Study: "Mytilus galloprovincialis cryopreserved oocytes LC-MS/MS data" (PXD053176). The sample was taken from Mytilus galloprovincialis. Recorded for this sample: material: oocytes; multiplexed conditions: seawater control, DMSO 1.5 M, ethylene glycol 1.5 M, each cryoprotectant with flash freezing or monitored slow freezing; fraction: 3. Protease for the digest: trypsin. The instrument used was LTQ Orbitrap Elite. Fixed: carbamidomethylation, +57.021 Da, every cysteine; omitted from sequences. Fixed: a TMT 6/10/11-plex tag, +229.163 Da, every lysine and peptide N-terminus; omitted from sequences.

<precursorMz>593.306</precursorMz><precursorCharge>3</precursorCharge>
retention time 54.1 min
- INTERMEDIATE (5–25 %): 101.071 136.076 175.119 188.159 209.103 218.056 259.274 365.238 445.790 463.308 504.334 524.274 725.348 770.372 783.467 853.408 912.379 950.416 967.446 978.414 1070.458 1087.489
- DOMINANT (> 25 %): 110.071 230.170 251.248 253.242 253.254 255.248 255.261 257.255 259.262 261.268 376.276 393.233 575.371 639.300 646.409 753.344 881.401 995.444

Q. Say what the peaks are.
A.
- y1, 376.28
- y2, 504.33
- y3, 575.37
- y4, 646.41
- y5, 783.47
- b1, 393.23
- b2, 524.27
- b3, 639.30
- b4, 753.34
- b5, 881.40
- b6, 995.44
- b6-NH3, 978.41
- a1, 365.24
- a4, 725.35
- a5, 853.41
- a6, 967.45
- internal-HA, 209.10
- Q immonium, 101.07
- H immonium, 110.07
- Y immonium, 136.08
- intact tag, 230.17

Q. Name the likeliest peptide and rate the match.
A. YMDNQNHAAQK
Assignment confidence: firm, 99%
Lower-ranked matches: none close

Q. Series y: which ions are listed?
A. y1, y2, y3, y4 and y5.